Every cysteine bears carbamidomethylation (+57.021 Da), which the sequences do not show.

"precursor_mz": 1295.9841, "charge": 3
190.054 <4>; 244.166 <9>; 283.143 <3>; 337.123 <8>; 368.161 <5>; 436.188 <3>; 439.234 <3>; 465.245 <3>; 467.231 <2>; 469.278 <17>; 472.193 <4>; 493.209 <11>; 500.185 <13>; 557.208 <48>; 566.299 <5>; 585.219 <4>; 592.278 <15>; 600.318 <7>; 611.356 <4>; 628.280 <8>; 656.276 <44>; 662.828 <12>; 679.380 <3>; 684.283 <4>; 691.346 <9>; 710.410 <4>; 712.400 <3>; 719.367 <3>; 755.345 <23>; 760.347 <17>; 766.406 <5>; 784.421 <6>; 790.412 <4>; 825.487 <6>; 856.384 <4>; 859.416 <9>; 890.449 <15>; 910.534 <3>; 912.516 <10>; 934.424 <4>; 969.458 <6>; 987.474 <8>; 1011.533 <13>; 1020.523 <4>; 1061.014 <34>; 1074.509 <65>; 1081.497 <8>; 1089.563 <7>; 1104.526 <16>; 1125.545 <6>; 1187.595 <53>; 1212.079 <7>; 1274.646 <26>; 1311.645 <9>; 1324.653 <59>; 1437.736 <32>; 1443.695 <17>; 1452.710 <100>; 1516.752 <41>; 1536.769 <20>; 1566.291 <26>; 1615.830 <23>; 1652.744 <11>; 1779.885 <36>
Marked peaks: 244.166 -> y2 | 469.278 -> y4 | 600.318 -> y5 | 760.347 -> y6 | 859.416 -> y7 | 987.474 -> y8 | 1074.509 -> y9 | 1187.595 -> y10 | 1324.653 -> y11 | 662.828 -> y11(2+) | 1437.736 -> y12 | 719.367 -> y12(2+) | 1779.885 -> y16 | 890.449 -> y16(2+) | 1061.014 -> y19(2+) | 1104.526 -> y20(2+) | 1311.645 -> y24(2+) | 1452.710 -> y27(2+) | 1516.752 -> y28(2+) | 1566.291 -> y29(2+) | 1615.830 -> y30(2+) | 190.054 -> b1 | 337.123 -> b2 | 500.185 -> b3 | 557.208 -> b4 | 656.276 -> b5 | 755.345 -> b6 | 436.188 -> b3-CH4SO | 493.209 -> b4-CH4SO | 592.278 -> b5-CH4SO | 691.346 -> b6-CH4SO | 790.412 -> b7-CH4SO | 472.193 -> a3 | 628.280 -> a5 | 1274.646 -> precursor-CH4SO(3+) | 283.143 -> int(PGQ) | 368.161 -> int(FYG) | 467.231 -> int(FYGV) | 585.219 -> int(PEDGGE)
Match: [+42.0106]-M[+15.9949]FYGVVVKPGQTVTLSPEDGGEVLHLSQVCMPQPK 99%
Modifications: acetylation on the N-terminus and oxidation on M1 | Precursor error: +4.0 ppm | Bond coverage: 22 of 34 | Source protein: 46 kDa FK506-binding nuclear protein, putative (BN1205_073950, B6KBN3) | Position in protein: 1-35 | Organism: Toxoplasma gondii | Neutral mass: 3884.930 Da | Stretches of unproven order: P9-Q11, T12-L15, P17-D19, G20-V23, P32-Q33, P34-K35

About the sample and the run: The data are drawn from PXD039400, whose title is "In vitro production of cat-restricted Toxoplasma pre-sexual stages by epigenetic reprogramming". The study's record names Homo sapiens and Toxoplasma gondii RH. Sample conditions: strain: RH AP2XII-1 mAID / AP2XI-2 mAID; material: infected human foreskin fibroblast cells; genotype: AP2XII-1 and AP2XI-2 conditional double knockdown (auxin-inducible degron); treatment: indole-3-acetic acid (AP2 depletion); time: 48 h; medium: DMEM with 10% fetal bovine serum. The digest was prepared with trypsin. Acquired on Q Exactive HF.